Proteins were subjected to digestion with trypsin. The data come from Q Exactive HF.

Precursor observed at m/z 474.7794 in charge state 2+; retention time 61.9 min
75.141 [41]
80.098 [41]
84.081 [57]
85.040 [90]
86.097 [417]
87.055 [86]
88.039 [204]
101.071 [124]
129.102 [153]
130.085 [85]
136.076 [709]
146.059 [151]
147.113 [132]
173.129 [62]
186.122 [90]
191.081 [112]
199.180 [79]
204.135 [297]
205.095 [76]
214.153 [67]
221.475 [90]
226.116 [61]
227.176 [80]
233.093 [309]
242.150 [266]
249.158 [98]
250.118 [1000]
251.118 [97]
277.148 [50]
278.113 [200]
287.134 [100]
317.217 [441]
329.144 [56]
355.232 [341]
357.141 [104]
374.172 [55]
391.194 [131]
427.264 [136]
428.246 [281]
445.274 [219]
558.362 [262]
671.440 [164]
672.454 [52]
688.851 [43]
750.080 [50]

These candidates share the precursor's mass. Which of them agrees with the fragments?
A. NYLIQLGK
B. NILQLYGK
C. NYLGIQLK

Candidate A.

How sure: 99%
Fragment matches: 84.081 Imm-K-NH3; 86.097 Imm-L/I; 87.055 a1; 101.071 Imm-Q; 129.102 y1-H2O; 130.085 y1-NH3; 136.076 Imm-Y; 147.113 y1; 186.122 y2-H2O; 199.180 internal LI-CO; 204.135 y2; 214.153 internal IQ-CO; 227.176 internal LI; 242.150 internal IQ; 250.118 a2; 278.113 b2; 317.217 y3; 355.232 internal LIQ; 374.172 b3-NH3; 391.194 b3; 427.264 y4-H2O; 428.246 y4-NH3; 445.274 y4; 558.362 y5; 671.440 y6